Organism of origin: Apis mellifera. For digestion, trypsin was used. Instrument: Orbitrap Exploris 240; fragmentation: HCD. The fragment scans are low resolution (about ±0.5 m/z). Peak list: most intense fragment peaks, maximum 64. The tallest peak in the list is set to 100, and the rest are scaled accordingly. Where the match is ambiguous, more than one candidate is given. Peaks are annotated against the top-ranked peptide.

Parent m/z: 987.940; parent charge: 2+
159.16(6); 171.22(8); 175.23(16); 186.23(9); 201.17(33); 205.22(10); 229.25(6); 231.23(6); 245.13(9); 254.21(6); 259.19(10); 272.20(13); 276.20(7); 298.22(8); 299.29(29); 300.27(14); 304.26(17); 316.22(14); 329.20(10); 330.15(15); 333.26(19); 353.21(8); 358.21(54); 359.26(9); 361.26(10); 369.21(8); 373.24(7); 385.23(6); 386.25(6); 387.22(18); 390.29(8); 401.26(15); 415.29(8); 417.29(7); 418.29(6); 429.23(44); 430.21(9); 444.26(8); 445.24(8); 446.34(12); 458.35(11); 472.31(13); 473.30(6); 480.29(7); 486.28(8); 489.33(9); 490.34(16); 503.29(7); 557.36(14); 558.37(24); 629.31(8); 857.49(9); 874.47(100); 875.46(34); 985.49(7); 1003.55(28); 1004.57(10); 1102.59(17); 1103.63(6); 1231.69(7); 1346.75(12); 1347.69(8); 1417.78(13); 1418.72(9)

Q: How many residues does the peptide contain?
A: Residues: 17.

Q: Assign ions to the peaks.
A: 175.23: y1 +R, 304.26: y2 +E, 490.34: y3 +W, 874.47: y7, 1003.55: y8 +E, 1102.59: y9 +V, 1231.69: y10 +E, 1346.75: y11 +D, 1417.78: y12 +A, 259.19: b2 +[Gln->pyro-Glu]-QF, 358.21: b3 +V, 429.23: b4 +A, 558.37: b5 +E, 629.31: b6 +A, 472.31: y3-H2O, 857.49: y7-NH3, 985.49: y8-H2O, 231.23: a2, 330.15: a3, 401.26: a4, 159.16: immonium W, 359.26: b3 isotope, 430.21: b4 isotope, 875.46: y7 isotope, 1004.57: y8 isotope, 1103.63: y9 isotope, 1347.69: y11 isotope, 1418.72: y12 isotope

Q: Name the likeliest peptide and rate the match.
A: {"[Gln->pyro-Glu]-QFVAEADEVEPGTEWER": 0.99}

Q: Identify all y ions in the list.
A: y1, y2, y3, y7, y8, y9, y10, y11 and y12.

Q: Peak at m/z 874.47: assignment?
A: The signal at m/z 874.47 is annotated y7: the last 7 residues (PGTEWER), charge 1+.

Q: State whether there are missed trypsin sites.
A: Missed cleavages: none.